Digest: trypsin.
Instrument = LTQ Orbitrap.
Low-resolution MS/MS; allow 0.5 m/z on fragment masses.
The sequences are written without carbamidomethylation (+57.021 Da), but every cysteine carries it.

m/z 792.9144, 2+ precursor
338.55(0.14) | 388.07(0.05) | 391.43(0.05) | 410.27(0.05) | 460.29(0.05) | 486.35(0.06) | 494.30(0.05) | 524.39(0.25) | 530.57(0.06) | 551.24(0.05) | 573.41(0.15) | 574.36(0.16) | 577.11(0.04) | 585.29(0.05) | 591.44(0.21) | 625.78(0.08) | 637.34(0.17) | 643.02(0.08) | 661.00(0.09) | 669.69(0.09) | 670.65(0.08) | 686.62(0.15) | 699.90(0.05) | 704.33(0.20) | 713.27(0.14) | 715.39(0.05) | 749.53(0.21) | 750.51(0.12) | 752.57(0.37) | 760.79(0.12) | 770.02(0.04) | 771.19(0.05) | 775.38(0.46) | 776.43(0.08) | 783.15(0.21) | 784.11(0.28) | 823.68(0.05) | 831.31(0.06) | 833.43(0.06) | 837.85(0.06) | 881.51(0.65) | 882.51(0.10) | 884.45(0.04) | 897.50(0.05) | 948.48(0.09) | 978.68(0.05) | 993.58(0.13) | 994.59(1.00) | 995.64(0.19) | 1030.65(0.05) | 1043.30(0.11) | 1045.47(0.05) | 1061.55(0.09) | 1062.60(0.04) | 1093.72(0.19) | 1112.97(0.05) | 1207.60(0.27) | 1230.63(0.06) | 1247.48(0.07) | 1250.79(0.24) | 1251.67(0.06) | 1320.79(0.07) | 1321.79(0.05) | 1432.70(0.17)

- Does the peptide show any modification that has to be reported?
  Yes, list a heavy SILAC label on K14.

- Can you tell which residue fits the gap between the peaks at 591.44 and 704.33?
  Peak-to-peak difference 112.89; matches leucine or isoleucine (L/I), residue mass 113.08.

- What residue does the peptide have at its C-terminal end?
  The residue is lysine (K).

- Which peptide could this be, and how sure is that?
  YTLNVLEDLGEGQK[+6.0201] (confidence 0.99)

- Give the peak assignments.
  524.39 y5; 637.34 y6; 752.57 y7; 881.51 y8; 994.59 y9; 1093.72 y10; 1207.60 y11; 1320.79 y12; 661.00 y12(2+); 591.44 b5; 704.33 b6; 833.43 b7; 948.48 b8; 1061.55 b9; 1432.70 b13; 573.41 b5-H2O; 574.36 b5-NH3; 686.62 b6-H2O; 1230.63 b11-NH3; 784.11 precursor-H2O(2+); 882.51 y8 13C; 995.64 y9 13C; 1062.60 b9 13C; 1321.79 y12 13C

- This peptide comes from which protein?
  Plastin-3 (Pls3, Q99K51), residues 505 to 518.

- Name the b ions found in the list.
  b5, b6, b7, b8, b9 and b13.

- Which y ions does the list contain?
  y5, y6, y7, y8, y9, y10, y11 and y12.

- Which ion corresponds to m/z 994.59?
  The peak at m/z 994.59 is assigned to y9, which represents the last 9 residues (LEDLGEGQK), charge 1+.